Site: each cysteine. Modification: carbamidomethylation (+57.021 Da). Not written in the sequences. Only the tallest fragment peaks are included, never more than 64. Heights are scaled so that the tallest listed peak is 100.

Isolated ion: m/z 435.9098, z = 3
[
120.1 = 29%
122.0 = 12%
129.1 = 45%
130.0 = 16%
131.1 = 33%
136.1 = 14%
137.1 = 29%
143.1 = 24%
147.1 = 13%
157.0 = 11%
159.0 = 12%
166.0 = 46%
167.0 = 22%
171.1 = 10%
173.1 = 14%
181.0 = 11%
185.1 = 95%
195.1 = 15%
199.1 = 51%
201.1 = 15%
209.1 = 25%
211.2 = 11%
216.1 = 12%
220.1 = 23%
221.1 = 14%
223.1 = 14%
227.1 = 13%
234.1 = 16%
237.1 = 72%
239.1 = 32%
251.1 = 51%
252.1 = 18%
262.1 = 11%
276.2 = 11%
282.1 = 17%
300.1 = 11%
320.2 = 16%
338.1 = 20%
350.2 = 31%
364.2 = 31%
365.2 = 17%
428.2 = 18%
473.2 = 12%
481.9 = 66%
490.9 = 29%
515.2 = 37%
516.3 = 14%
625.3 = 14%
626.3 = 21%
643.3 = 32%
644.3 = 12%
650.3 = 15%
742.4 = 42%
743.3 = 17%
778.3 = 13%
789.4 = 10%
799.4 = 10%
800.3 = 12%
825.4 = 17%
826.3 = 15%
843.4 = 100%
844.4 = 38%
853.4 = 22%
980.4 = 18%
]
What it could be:
1. IIVHTVQSQDR[Label:13C(6)15N(4)] - 99%
PTMs: a heavy SILAC label on R11; Chemical formula: C49[13C]6H94N14[15N]4O18; Error: -0.0 ppm; Bonds covered: 9 of 10; Taxon: Homo sapiens; Residues whose order the peaks leave open: none
Peak annotations:
y1: 185.1
a2: 199.1
b2-H2O: 209.1
b2: 227.1
y2-H2O: 282.1
y2: 300.1
y3: 428.2
y8^2: 490.9
y4: 515.2
y4 13C: 516.3
y5-H2O: 625.3
y5-NH3: 626.3
y5: 643.3
y5 13C: 644.3
y6: 742.4
y6 13C: 743.3
y7-H2O: 825.4
y7: 843.4
y7 13C: 844.4
y8: 980.4

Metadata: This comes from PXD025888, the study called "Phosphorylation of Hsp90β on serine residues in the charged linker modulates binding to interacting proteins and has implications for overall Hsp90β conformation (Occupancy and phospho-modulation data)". The specimen is from Homo sapiens. The instrument in this experiment was Orbitrap Fusion. Fragment tolerance: 0.5 m/z.